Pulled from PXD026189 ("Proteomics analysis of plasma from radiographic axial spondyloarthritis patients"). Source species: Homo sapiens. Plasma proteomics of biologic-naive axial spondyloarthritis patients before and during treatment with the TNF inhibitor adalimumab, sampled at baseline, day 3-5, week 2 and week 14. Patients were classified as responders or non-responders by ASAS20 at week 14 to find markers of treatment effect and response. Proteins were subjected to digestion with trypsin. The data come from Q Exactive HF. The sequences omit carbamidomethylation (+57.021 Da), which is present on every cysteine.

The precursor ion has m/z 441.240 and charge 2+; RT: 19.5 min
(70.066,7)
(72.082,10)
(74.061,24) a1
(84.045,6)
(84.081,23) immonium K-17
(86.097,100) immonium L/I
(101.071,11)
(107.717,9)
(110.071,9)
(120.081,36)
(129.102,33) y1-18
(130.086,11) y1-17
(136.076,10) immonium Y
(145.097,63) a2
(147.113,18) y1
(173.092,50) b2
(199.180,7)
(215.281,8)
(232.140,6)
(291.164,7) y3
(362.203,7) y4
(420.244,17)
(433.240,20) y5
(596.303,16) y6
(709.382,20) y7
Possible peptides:
1. TALYAAGSK	99%
Modified residues: none
Intensity explained: 76%
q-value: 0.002
Observed mass: 880.465 Da
Residues the ladder does not order: T1-A2, G7-S8